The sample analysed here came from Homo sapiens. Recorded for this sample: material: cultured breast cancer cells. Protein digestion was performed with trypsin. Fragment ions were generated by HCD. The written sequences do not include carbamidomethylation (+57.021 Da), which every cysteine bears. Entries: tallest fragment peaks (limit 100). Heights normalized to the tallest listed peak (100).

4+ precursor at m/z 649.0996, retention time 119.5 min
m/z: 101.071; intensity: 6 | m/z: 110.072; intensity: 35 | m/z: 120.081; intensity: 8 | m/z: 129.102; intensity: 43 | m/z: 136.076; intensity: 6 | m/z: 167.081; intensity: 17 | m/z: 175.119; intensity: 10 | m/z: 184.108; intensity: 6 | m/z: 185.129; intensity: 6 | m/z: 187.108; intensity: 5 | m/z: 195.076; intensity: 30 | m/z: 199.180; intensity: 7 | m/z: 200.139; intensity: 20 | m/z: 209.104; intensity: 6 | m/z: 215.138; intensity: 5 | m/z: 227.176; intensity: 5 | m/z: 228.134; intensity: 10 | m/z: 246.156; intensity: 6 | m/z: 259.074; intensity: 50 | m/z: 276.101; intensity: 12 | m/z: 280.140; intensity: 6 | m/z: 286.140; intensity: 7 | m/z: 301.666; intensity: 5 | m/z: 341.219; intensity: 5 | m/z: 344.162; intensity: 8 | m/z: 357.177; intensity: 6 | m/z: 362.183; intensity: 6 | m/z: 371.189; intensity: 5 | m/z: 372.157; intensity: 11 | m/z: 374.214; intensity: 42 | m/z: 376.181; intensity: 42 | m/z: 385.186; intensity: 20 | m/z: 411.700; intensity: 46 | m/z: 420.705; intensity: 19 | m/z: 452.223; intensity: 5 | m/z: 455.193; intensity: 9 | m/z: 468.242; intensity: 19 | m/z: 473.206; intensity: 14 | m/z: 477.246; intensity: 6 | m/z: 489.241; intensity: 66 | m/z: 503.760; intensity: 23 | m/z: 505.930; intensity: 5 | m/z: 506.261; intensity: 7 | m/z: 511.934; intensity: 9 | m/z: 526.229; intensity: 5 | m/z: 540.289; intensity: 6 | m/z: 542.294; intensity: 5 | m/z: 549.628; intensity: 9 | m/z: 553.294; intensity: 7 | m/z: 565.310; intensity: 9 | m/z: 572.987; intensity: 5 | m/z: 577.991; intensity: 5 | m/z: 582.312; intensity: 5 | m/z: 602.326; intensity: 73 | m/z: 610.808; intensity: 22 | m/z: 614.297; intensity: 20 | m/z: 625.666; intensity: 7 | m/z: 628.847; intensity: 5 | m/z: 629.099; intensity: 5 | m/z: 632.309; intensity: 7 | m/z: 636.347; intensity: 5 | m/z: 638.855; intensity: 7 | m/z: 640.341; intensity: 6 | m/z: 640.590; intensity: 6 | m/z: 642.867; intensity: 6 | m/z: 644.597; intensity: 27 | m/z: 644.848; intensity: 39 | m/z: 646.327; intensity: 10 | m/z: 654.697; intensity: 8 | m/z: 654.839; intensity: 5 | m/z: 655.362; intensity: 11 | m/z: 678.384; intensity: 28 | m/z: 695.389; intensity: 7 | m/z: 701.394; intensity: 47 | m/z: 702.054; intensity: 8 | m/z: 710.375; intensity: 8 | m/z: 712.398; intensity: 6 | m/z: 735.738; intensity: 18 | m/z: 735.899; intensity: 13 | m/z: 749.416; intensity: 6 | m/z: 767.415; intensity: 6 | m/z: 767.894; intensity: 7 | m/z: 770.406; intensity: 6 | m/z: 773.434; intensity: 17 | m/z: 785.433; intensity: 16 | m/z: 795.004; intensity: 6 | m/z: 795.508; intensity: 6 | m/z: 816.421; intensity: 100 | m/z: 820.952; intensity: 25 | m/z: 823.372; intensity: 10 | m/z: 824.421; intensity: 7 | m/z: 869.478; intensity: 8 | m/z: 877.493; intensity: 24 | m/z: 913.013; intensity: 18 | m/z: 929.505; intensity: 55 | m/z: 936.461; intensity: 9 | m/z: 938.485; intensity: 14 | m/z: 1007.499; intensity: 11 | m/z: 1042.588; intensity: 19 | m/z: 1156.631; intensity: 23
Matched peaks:
m/z 175.119: y1 +R
m/z 246.156: y2 +A
m/z 374.214: y3 +Q
m/z 489.241: y4 +D
m/z 602.326: y5 +I
m/z 301.666: y5 2+
m/z 701.394: y6 +V
m/z 816.421: y7 +D
m/z 929.505: y8 +L
m/z 1042.588: y9 +L
m/z 1156.631: y10 +N
m/z 642.867: y11 2+ +K
m/z 678.384: y12 2+ +A
m/z 735.899: y13 2+ +D
m/z 785.433: y14 2+ +V
m/z 820.952: y15 2+ +A
m/z 877.493: y16 2+ +L
m/z 913.013: y17 2+ +A
m/z 654.697: y18 3+ +H
m/z 702.054: y20 3+ +AA
m/z 735.738: y21 3+ +T
m/z 773.434: y22 3+ +L
m/z 276.101: b2 +QM(ox)
m/z 632.309: b6
m/z 385.186: b7 2+ +H
m/z 420.705: b8 2+ +A
m/z 477.246: b9 2+ +L
m/z 259.074: b2-NH3
m/z 372.157: b3-NH3
m/z 473.206: b4-NH3
m/z 614.297: b6-H2O
m/z 376.181: b7-H2O 2+
m/z 823.372: b8-NH3
m/z 411.700: b8-H2O 2+
m/z 936.461: b9-NH3
m/z 468.242: b9-H2O 2+
m/z 1007.499: b10-NH3
m/z 503.760: b10-H2O 2+
m/z 553.294: b11-H2O 2+
m/z 610.808: b12-H2O 2+
m/z 646.327: b13-H2O 2+
m/z 710.375: b14-H2O 2+
m/z 767.894: b15-NH3 2+
m/z 824.421: b16-NH3 2+
m/z 938.485: b18-NH3 2+
m/z 101.071: a1
m/z 644.597: precursor-H2O 4+
m/z 644.848: precursor-NH3 4+
m/z 185.129: AL internal
m/z 199.180: LL-CO internal
m/z 200.139: AK internal
m/z 209.104: AH internal
m/z 215.138: LT internal
m/z 227.176: LL internal
m/z 228.134: NL internal
m/z 280.140: AAH internal
m/z 286.140: AVD internal
m/z 341.219: NLL internal
m/z 357.177: IDQ internal
m/z 110.072: Imm-H
Interpretation: QM(ox)LTAAHALAVDAKNLLDVIDQAR
Match probability: 0.99
Could also be: none in contention
PTMs: oxidation on M2 | Monoisotopic mass: 2592.3694 Da | Bond coverage: 21 of 23 | Residues the ladder does not order: Q1-M2